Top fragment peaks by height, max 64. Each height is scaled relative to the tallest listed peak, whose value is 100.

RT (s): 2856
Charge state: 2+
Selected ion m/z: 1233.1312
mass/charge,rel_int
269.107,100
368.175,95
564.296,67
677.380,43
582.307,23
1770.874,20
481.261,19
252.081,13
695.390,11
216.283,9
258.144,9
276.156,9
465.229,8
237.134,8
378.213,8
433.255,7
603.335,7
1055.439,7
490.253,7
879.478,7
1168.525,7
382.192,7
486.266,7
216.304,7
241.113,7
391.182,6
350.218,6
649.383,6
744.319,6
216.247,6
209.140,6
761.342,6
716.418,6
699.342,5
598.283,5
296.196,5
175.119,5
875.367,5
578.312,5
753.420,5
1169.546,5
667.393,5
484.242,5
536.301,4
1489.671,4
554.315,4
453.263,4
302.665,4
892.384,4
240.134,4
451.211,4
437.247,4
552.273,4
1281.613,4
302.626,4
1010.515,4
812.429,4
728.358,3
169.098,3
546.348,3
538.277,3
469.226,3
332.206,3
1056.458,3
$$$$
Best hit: MHVLTIPALSDNYMYLLVDEK
Estimated probability: 99%
Not ruled out: n/a
Modified residues: none
Formula: C112H177N25O33S2
Mass error: +3.9 ppm
Intensity explained: 72%
Bond coverage: 13 of 20
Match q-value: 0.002
From protein: hydroxyacylglutathione hydrolase (EmuJ_000704000, A0A068Y8E0)
Precursor neutral mass: 2464.248 Da
Cleavage: one end was not made by the enzyme
Residues whose order the peaks leave open: M1-H2, P7-L9, S10-Y13, E20-K21
Fragment assignments: int PA (169.098), int HV-CO (209.140), int HV (237.134), a2 (241.113), y2-H2O (258.144), b2 (269.107), y2 (276.156), int HVL (350.218), b3 (368.175), y3 (391.182), a4 (453.263), b4 (481.261), int PALSD (484.242), y4 (490.253), a5 (554.315), b5-H2O (564.296), b5 (582.307), int PALSDN (598.283), y5 (603.335), a6 (667.393), b6-H2O (677.380), b6 (695.390), y6 (716.418), b13²⁺ (728.358), y7 (879.478), y8 (1010.515), y12 (1489.671), y15 (1770.874)

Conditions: The sample is from Echinococcus multilocularis. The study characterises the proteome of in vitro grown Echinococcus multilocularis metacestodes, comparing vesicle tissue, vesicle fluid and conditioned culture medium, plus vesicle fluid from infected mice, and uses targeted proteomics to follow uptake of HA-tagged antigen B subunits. Sample details: material: metacestode vesicle tissue; method: nanoLC C18, Q Exactive, data-dependent label-free. Cleaved with trypsin. Fragmentation used: HCD.